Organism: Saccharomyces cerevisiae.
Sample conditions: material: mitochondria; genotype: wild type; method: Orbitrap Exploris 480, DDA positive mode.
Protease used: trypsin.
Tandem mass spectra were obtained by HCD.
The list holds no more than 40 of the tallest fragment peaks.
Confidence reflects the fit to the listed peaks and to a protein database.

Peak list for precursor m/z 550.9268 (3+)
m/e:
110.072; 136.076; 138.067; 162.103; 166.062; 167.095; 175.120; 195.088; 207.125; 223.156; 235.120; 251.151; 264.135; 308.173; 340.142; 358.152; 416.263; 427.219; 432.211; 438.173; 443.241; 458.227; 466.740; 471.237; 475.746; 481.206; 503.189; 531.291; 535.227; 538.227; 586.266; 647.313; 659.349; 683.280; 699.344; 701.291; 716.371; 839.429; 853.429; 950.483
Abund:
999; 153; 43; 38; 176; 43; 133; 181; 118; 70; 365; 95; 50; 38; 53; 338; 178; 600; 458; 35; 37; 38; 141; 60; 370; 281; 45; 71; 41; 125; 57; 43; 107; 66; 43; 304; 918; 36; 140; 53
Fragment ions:
mz,ion
175.12,y1 +R
416.26,y3 +IQ
531.29,y4 +D
659.35,y5 +Q
716.37,y6 +G
853.43,y7 +H
427.22,y7 2+
950.48,y8 +P
475.75,y8 2+
647.31,y11 2+ +LDD
358.15,b3 +YGH
471.24,b4 +L
586.27,b5 +D
701.29,b6 +D
699.34,y6-NH3
466.74,y8-H2O 2+
340.14,b3-H2O
683.28,b6-H2O
443.24,a4
167.10,GH-CO internal
195.09,GH internal
207.13,PH-CO internal
223.16,HL-CO internal
235.12,PH internal
251.15,HL internal
308.17,GHL internal
438.17,HGQD internal
481.21,HLDD internal
535.23,PHGQD internal
110.07,imm. H
136.08,imm. Y
Interpretation: YGHLDDPHGQDIQR
Reliability: 0.99
Modified residues: none; Chemical formula: C70H103N23O24; Calculated mass: 1649.7546 Da; Precursor mass error: +2.4 ppm; Share of listed intensity explained: 86%; Bond coverage: 10 of 13; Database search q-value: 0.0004; Protein: Aconitate hydratase, mitochondrial (ACO1, P19414); Location: 67-80; Stretches of unproven order: Y1-H3, I12-Q13